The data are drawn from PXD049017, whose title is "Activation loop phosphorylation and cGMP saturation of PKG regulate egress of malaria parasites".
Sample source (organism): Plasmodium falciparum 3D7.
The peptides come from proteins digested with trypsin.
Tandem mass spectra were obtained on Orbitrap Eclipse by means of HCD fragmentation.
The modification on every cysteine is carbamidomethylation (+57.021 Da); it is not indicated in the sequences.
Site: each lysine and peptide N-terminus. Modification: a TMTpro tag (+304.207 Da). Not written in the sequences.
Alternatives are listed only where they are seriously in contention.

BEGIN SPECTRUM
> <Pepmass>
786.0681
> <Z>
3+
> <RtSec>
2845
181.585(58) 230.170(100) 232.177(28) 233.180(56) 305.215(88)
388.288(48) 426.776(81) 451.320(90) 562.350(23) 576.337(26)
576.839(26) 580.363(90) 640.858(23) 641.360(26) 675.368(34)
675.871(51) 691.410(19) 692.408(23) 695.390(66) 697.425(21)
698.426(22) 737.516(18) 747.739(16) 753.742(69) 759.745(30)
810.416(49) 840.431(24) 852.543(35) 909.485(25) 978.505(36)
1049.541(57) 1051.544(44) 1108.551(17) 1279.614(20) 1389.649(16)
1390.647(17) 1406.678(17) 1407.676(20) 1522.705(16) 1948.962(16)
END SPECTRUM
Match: KDQGNES[Phospho]VDDEK (99%)
Formula: C77[13C]21H162N19[15N]6O38P
Precursor error: +2.0 ppm
Share of listed intensity explained: 53%
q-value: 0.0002
Source protein: Pre-mRNA-processing factor 6, putative (PF3D7_1110200, Q8IIR0)
Order taken from the database: Q3-N5
Labelled peaks:
ion	m/z
intact tag	305.215
b(2) 2+	426.776
y(1)	451.320
y(2)-H2O	562.350
b(5) 2+	576.337
b(5) 2+ isotope	576.839
y(2)	580.363
b(6) 2+	640.858
b(6) 2+ isotope	641.360
b(7)-H3PO4 2+	675.368
b(7)-H3PO4 2+ isotope	675.871
y(3)	695.390
b(1)	737.516
y(4)	810.416
b(2)	852.543
y(5)	909.485
y(6)-H3PO4	978.505
y(10)-H3PO4	1406.678
y(10)-H3PO4 isotope	1407.676